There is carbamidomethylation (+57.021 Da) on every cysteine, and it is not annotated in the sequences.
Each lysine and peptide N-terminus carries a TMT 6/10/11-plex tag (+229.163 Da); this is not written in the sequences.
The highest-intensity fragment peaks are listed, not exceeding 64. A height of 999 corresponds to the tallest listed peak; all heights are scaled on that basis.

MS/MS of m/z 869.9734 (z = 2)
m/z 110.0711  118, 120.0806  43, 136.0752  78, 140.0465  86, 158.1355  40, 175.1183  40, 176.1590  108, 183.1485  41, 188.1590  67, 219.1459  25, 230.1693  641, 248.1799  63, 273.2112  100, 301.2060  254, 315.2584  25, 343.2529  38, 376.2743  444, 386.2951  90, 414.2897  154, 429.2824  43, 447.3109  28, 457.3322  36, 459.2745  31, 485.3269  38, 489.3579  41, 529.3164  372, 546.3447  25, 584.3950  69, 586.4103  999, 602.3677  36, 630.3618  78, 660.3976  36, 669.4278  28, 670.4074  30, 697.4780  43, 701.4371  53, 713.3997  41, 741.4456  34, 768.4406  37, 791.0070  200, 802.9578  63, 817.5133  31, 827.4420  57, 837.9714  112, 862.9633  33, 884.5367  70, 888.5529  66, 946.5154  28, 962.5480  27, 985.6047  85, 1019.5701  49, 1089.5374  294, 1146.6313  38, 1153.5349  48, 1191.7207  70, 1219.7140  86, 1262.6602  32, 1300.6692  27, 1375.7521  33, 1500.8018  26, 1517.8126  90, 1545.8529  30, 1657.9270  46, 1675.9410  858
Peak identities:
- y1 +K, 376.2743
- y2 +I, 489.3579
- y3 +P, 586.4103
- y4 +D, 701.4371
- y6 +NF, 962.5480
- b1 +A, 301.2060
- b2 +L, 414.2897
- b3 +D, 529.3164
- b4 +T, 630.3618
- b8, 1153.5349
- y8-CH4SO, 1146.6313
- b5-CH4SO, 713.3997
- b6-CH4SO, 827.4420
- b8-CH4SO, 1089.5374
- a1, 273.2112
- a2, 386.2951
- a4, 602.3677
- prec-CH4SO(2+), 837.9714
- F immonium, 120.0806
- intact tag, 230.1693
Interpretation: ALDTM(+15.99)NFDPIK
Conf.: 0.99
Monoisotopic mass: 1737.9377 Da; Mass error: -3.1 ppm; Matched intensity: 56%; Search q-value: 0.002; Organism: Nematostella vectensis; Residues whose order the peaks leave open: N6-F7

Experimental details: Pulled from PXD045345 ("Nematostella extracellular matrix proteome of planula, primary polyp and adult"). Material from Nematostella vectensis was analysed. Sample details: material: decellularized mesoglea (extracellular matrix). The protein sample was treated with trypsin for digestion. Source instrument: Q Exactive.